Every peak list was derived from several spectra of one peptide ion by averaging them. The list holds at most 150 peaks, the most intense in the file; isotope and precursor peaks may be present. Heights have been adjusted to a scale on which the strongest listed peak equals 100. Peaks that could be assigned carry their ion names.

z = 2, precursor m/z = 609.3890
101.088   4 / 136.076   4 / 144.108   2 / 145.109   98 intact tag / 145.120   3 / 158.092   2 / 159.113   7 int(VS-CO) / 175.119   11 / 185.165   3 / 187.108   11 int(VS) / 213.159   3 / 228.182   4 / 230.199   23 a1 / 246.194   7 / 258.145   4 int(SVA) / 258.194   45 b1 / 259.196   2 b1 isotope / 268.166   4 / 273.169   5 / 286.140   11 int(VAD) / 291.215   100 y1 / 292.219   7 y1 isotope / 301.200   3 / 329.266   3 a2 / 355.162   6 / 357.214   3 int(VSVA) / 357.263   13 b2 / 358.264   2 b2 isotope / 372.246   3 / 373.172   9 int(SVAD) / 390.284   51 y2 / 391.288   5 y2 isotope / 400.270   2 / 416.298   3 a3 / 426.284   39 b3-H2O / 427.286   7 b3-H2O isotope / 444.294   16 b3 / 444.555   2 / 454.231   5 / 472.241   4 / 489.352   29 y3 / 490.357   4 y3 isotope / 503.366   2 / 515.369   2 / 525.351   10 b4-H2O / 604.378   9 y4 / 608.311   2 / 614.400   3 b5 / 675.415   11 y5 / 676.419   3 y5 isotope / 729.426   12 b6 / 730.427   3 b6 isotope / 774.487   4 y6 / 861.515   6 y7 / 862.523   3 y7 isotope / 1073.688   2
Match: [iTRAQ4plex]-LVSVADVVK[iTRAQ4plex], firm, 99%
Mods: an iTRAQ 4-plex tag on the N-terminus and an iTRAQ 4-plex tag on K9 | Formula: C50[13C]6H100N12[15N]2O15 | Theoretical neutral mass: 1216.7635 Da | Intensity explained: 87% | Bonds covered: 8 of 8 | From protein: Phosphoglucomutase, chloroplastic (PGMP, Q9SCY0) | Position in protein: 472-480 | Protein's organism: Arabidopsis thaliana | Order taken from the database: none

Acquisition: The sample was prepared from Arabidopsis thaliana. Peptide fragmentation: HCD.